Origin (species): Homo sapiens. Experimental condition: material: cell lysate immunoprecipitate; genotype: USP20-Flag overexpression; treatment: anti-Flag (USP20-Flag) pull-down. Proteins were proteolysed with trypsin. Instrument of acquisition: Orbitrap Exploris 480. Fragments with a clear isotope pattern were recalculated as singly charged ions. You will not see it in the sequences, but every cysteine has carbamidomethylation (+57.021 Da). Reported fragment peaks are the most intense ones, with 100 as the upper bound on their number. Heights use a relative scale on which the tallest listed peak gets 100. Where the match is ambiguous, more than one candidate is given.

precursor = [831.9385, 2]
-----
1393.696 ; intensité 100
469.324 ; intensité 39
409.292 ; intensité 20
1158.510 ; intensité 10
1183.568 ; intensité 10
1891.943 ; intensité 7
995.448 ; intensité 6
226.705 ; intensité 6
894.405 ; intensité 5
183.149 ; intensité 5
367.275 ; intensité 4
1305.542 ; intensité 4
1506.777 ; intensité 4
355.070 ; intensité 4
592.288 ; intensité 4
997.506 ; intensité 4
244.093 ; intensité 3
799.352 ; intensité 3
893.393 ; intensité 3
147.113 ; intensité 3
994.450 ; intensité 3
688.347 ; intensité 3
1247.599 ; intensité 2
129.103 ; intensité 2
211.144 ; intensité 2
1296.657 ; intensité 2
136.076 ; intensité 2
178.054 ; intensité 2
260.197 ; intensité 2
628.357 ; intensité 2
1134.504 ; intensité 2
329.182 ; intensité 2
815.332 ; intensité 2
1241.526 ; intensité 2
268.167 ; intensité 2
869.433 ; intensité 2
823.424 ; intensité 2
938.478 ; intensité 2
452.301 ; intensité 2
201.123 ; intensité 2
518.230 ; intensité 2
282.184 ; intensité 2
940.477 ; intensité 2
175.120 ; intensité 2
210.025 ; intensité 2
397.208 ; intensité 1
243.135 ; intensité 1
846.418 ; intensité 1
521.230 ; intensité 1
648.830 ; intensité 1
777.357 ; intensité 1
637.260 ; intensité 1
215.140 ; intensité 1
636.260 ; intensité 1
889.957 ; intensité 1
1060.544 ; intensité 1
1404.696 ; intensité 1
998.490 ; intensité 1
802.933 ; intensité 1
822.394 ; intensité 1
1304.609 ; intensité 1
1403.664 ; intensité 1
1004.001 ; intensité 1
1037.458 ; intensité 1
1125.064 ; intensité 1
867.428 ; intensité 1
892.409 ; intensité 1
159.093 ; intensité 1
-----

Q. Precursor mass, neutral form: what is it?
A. 1661.862 Da; that is (m/z − 1.00728) times 2.

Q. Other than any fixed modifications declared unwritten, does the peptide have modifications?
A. No, there is none to report.

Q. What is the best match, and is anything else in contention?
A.
  VGIPIGEGAHDEEVLK	almost certain, 99%

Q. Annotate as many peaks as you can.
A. 129.103 a2, 147.113 y1, 183.149 internal IP-28, 211.144 internal IP, 244.093 internal GEG, 260.197 y2, 268.167 internal GIP, 397.208 internal PIGE, 592.288 y11^2+, 648.830 y12^2+, 688.347 y13-18^2+, 823.424 p-17^2+, 869.433 y7, 940.477 y8, 997.506 y9, 1183.568 y11, 1296.657 y12, 1304.609 b13, 1393.696 y13, 1403.664 b14, 1506.777 y14

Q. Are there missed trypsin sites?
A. Zero missed sites.

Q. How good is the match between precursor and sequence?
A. We calculate m/z 831.9385, so the error is 0.0 ppm.

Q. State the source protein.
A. Lysine-specific demethylase 3B (KDM3B, Q7LBC6), residues 1573 to 1588.